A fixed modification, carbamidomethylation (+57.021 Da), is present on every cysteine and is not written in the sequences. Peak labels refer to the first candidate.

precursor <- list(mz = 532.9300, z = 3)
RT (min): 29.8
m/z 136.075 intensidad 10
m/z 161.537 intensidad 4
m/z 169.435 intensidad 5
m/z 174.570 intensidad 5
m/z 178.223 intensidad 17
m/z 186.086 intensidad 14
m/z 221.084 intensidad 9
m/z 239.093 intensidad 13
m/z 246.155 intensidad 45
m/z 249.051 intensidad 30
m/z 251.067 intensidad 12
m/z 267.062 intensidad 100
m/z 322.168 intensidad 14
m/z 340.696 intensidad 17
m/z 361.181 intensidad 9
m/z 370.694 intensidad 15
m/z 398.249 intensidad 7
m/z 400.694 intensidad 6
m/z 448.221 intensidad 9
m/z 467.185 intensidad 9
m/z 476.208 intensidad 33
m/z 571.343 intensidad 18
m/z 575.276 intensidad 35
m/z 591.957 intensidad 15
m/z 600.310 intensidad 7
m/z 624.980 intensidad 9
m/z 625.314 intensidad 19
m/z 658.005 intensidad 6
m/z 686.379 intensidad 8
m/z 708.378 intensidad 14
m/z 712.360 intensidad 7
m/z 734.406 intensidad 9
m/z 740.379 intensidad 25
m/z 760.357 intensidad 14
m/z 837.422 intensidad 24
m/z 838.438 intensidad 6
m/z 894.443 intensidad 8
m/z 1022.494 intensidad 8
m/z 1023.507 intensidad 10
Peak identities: {"246.155": "y2 +AR", "361.181": "y3 +D", "476.208": "y4 +D", "575.276": "y5 +V", "760.357": "y7 +GQ", "398.249": "b4", "708.378": "b6 +FY", "837.422": "b7 +E", "894.443": "b8 +G", "1022.494": "b9 +Q", "136.075": "immonium Y"}
Rank 1: GAIRFYEGQVDDAR
Confidence in the match: confident
Lower-ranked matches: none found
Calculated monoisotopic mass: 1595.7692 Da
Precursor error: -0.7 ppm
Bonds covered: 8 of 13
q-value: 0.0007
Residues the ladder does not order: G1-R4, F5-Y6, A13-R14

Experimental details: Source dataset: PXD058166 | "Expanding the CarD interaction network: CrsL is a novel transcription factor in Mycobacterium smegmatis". Sample from Mycolicibacterium smegmatis. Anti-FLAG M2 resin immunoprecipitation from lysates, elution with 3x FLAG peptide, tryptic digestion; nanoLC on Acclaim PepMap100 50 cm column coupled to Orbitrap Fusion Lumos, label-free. Conditions of this sample: material: cells; genotype: wild type (untagged); time: exponential phase (6 h); medium: Middlebrook 7H9 with 0.2% glycerol and 0.05% Tween 80; extract: anti-FLAG immunoprecipitation eluate. Digested with trypsin. Note that the data were acquired on Orbitrap Fusion Lumos with HCD fragmentation.